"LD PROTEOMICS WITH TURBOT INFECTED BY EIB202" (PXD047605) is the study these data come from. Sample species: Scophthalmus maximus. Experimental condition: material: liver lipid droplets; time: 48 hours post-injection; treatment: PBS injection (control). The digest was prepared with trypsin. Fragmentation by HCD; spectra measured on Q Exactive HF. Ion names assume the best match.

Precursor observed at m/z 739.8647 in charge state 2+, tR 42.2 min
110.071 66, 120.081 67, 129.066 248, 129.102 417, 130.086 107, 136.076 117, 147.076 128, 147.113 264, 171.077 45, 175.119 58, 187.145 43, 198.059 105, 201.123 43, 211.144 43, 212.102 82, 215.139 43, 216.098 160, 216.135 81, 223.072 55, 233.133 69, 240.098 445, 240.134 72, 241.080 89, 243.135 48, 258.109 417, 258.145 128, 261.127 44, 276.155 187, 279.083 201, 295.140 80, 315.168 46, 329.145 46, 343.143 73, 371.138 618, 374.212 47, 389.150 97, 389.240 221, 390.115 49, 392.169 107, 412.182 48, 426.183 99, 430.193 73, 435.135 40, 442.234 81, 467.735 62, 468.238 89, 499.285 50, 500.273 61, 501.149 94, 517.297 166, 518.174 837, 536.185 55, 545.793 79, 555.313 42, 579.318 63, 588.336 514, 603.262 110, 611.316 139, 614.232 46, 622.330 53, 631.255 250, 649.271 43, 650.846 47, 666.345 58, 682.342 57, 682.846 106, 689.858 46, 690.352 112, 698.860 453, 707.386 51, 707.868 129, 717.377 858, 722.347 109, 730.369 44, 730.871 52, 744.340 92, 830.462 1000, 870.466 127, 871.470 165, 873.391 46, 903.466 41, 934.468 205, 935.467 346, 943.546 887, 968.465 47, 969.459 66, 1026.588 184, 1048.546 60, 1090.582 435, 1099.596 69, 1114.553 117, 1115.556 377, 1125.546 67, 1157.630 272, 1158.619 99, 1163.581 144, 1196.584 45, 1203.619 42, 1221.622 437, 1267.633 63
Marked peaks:
147.113 → y1+ +K
276.155 → y2+ +E
389.240 → y3+ +L
517.297 → y4+ +Q
588.336 → y5+ +A
717.377 → y6+ +E
830.462 → y7+ +L
943.546 → y8+ +L
1090.582 → y9+ +M[+15.9949]
545.793 → y9++
1221.622 → y10+ +M
611.316 → y10++
258.109 → b2+ +EQ
389.150 → b3+ +M
536.185 → b4+ +M[+15.9949]
649.271 → b5+ +L
129.102 → y1-H2O+
130.086 → y1-NH3+
258.145 → y2-H2O+
499.285 → y4-H2O+
500.273 → y4-NH3+
1026.588 → y9-CH4SO+
1157.630 → y10-CH4SO+
1203.619 → y10-H2O+
579.318 → y10-CH4SO++
666.345 → y11-H2O++
240.098 → b2-H2O+
241.080 → b2-NH3+
371.138 → b3-H2O+
518.174 → b4-H2O+
631.255 → b5-H2O+
744.340 → b6-H2O+
873.391 → b7-H2O+
707.868 → precursor-CH4SO++
215.139 → int. LE-CO
233.133 → int. M[+15.9949]L-CO
243.135 → int. LE
261.127 → int. M[+15.9949]L
279.083 → int. MM[+15.9949]
329.145 → int. EAQ
374.212 → int. M[+15.9949]LL
392.169 → int. MM[+15.9949]L
First choice: EQMM[+15.9949]LLEAQLEK
Conf.: confident
Modifications: oxidation on M4
Theoretical neutral mass: 1477.7157 Da
Explained intensity: 65%
Cleavages seen: 10 of 11
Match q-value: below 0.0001
Precursor neutral mass: 1477.715 Da
Order not fixed by the main ion series: E1-Q2
Another precursor seems to contribute: SGAVDLPM[+15.9949]VTDSIR (2+, m/z 738.88): y1+ 175.119, b3+ 216.098, b4+ 315.168, b5+ 430.193, y8+ 934.468